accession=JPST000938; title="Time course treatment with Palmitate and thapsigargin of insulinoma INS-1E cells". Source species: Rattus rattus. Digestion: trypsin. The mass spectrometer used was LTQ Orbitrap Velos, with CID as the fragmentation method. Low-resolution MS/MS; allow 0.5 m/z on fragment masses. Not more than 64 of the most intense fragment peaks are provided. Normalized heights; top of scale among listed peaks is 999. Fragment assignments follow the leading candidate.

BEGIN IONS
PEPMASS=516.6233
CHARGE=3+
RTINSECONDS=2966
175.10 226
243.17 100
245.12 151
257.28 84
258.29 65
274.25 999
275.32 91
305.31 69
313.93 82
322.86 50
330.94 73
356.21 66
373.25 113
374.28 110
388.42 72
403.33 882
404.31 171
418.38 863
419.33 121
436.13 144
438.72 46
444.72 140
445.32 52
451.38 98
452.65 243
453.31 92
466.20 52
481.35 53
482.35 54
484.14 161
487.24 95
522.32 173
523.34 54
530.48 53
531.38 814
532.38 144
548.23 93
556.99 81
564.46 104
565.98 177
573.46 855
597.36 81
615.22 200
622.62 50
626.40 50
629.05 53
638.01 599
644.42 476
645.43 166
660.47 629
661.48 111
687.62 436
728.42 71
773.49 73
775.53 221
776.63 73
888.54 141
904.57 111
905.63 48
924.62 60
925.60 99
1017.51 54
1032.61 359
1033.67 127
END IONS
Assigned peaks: 175.10 y1 +R | 274.25 y2 +V | 403.33 y3 +E | 644.42 y5 +QL | 322.86 y5 2+ | 773.49 y6 +E | 888.54 y7 +D | 444.72 y7 2+ | 1017.51 y8 +E | 565.98 y9 2+ +L | 418.38 b1 +(itraq8)-L | 531.38 b2 +L | 660.47 b3 +E | 775.53 b4 +D | 904.57 b5 +E | 1032.61 b6 +Q | 573.46 b7 2+ +L | 638.01 b8 2+ +E | 687.62 b9 2+ +V | 626.40 y5-H2O | 313.93 y5-H2O 2+ | 556.99 y9-H2O 2+ | 564.46 b7-H2O 2+ | 629.05 b8-H2O 2+ | 404.31 y3 isotope | 419.33 b1 isotope | 532.38 b2 isotope | 645.43 y5 isotope | 661.48 b3 isotope | 776.63 b4 isotope | 905.63 b5 isotope | 1033.67 b6 isotope
Possible sequences:
1. (itraq8)-LLEDEQLEVR, 99%
Calculated monoisotopic mass: 1546.8509 Da; Mass error: -1.9 ppm; Backbone bonds with an ion: 9 of 9; From protein: Proteasome activator complex subunit 4 (Psme4, A0A0G2KAX0); Residues: 1715-1724; Order not fixed by the main ion series: none